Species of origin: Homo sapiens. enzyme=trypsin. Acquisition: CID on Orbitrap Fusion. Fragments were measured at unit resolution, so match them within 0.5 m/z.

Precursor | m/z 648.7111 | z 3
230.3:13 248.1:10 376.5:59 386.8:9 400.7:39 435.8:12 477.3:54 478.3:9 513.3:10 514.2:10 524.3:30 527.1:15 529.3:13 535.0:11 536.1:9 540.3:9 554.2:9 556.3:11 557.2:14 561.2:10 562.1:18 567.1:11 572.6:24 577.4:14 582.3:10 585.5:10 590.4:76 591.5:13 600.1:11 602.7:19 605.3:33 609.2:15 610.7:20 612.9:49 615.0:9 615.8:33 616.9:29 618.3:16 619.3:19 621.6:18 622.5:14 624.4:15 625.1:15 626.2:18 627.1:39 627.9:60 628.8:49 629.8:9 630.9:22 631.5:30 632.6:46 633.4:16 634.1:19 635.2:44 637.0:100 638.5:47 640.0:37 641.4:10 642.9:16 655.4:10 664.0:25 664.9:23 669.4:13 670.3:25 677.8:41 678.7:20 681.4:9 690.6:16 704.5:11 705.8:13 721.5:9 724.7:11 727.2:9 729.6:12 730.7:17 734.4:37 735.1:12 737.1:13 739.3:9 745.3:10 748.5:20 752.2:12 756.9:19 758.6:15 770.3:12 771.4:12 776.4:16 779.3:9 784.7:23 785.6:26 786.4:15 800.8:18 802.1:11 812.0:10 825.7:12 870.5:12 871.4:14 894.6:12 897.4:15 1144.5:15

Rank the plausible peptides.
(tmt)-ELEK(ac)VC(cam)NPIITK(tmt)
Est. probability: 0.95

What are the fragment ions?
- y1, 376.5
- y2, 477.3
- y3, 590.4
- y10 2+, 737.1
- b4, 771.4
- b5, 870.5
- b5 2+, 435.8
- b7, 1144.5
- b8 2+, 621.6
- b9 2+, 677.8
- b10 2+, 734.4
- precursor-H2O 3+, 642.9
- y2 iso1, 478.3
- y3 iso1, 591.5

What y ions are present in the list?
y1, y2, y3 and y10.

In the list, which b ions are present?
b4, b5, b7, b8, b9 and b10.